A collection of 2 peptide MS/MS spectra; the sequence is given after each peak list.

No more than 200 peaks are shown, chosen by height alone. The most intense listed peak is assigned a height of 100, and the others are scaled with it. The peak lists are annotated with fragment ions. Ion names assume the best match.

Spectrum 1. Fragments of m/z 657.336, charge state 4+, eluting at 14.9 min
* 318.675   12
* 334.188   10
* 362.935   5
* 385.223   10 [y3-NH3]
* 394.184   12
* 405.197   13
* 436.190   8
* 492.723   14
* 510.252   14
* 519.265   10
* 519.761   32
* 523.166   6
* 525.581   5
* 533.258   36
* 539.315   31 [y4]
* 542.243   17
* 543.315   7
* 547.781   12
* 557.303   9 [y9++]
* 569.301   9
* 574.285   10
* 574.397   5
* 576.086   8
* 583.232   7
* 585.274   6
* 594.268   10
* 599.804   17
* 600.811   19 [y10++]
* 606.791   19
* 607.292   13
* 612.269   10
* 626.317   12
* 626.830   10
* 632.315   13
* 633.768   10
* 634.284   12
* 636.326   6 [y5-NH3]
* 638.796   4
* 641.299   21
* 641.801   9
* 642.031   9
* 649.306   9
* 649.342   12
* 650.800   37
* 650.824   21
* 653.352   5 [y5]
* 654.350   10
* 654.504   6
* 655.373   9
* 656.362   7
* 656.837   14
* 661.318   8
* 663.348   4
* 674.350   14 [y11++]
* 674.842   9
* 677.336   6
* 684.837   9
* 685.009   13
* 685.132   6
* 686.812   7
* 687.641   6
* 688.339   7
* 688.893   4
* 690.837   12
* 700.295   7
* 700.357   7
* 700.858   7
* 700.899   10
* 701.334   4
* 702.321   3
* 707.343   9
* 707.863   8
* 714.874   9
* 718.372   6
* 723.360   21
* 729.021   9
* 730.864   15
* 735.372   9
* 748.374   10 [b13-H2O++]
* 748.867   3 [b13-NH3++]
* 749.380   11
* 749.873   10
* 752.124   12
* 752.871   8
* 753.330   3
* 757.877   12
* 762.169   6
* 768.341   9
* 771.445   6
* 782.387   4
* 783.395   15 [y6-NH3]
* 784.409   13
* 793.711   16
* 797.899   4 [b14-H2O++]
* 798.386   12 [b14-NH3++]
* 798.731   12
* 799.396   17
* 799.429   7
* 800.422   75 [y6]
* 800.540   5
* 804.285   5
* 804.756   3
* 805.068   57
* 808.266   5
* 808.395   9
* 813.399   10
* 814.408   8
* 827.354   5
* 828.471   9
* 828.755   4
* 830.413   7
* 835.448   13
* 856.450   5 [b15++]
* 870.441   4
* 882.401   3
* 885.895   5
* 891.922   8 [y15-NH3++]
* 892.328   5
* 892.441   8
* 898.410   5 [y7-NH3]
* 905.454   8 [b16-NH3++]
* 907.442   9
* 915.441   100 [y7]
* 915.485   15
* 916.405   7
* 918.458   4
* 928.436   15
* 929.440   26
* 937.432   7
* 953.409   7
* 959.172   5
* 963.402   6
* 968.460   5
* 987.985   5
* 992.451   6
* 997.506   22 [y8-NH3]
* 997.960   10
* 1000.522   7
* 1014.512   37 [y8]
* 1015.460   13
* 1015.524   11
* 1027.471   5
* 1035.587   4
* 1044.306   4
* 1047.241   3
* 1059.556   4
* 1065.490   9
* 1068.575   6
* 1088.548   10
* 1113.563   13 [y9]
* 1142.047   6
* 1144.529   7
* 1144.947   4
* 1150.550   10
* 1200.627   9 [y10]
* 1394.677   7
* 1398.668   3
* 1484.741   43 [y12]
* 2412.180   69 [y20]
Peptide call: TILDDLRAEDHFSVVDFNHNIR
Confidence: 0.90
Elemental formula: C115H176N34O37; Residues the ladder does not order: T1-I2, L3-D10, H19-R22

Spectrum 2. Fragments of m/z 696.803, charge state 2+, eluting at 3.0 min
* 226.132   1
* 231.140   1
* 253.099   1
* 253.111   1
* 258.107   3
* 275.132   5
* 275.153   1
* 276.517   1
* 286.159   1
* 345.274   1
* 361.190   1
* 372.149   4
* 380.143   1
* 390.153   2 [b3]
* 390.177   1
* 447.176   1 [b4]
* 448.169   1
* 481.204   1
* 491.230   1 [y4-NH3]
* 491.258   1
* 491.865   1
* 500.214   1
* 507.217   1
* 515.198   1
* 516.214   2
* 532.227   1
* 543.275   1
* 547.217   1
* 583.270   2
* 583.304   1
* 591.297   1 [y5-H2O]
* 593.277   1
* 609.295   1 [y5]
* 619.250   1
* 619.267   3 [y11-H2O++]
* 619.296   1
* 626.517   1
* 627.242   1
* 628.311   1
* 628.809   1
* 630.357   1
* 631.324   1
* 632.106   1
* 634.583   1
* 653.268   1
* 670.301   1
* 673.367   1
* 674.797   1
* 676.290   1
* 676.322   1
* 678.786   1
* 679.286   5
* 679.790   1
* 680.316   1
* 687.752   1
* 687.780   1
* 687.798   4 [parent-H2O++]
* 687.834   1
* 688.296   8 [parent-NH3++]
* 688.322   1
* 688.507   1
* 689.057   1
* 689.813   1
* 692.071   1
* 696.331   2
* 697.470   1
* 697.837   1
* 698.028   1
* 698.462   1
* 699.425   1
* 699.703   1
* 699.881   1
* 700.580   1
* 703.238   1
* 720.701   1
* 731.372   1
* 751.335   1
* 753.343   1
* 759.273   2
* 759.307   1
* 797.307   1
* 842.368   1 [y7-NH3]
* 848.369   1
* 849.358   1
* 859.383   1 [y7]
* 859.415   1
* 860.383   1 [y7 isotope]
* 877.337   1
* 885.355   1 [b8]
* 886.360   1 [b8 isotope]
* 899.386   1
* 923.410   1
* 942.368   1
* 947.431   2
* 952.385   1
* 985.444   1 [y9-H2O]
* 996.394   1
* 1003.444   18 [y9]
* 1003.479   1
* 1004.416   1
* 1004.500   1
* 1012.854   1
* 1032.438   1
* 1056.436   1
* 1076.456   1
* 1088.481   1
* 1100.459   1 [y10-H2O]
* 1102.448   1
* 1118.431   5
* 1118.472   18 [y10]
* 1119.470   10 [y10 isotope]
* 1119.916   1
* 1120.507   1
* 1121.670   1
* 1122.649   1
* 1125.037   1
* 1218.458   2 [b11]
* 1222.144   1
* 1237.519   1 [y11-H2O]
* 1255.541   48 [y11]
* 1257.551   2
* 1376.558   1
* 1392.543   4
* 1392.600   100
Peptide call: HHDGSYSTFGER
Confidence: 0.99
Elemental formula: C59H81N19O21; Residues the ladder does not order: Y6-S7, F9-E11

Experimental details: The protein sample was treated with trypsin for digestion.